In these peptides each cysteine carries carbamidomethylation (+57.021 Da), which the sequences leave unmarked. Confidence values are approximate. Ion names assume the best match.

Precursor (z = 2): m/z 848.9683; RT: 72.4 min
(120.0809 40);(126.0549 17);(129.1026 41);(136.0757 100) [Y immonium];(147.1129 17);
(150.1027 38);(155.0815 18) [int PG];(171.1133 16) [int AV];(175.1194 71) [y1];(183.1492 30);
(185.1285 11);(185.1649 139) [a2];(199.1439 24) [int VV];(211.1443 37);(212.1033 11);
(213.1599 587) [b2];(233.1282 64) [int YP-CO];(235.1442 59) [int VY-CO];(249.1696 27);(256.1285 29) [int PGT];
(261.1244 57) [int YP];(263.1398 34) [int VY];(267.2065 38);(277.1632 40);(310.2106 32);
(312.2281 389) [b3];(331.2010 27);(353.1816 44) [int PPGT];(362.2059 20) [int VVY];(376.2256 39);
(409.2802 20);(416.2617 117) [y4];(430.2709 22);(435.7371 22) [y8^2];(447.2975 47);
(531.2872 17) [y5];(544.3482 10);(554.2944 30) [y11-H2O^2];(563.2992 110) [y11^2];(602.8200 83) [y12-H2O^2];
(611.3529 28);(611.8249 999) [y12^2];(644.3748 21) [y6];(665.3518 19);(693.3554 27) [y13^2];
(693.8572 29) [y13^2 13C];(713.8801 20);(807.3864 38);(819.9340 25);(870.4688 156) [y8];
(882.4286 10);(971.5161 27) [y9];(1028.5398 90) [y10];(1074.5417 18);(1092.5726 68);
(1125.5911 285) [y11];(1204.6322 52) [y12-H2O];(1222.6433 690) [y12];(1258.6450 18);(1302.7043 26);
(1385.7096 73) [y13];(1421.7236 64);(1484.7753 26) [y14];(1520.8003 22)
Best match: LVVYPPGTPELDAVAR, firm
Calculated monoisotopic mass: 1695.9196 Da | Protein match: Non-ribosomal peptide synthetase/polyketide synthase (MXAN_3779, Q1D5W2) | Species: Myxococcus xanthus | Measured neutral mass: 1695.922 Da | Stretches of unproven order: L1-V2, P9-E10, A13-A15

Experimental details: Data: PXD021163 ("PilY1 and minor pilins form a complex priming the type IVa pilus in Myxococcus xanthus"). The sample was prepared from Myxococcus xanthus DK 1622. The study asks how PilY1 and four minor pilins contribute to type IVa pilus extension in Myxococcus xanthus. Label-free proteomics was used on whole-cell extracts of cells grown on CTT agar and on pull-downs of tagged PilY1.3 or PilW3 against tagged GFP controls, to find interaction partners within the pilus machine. Conditions of this sample: strain: DK1622 derivative. Proteins were proteolysed with trypsin. Note that the instrument was Q Exactive.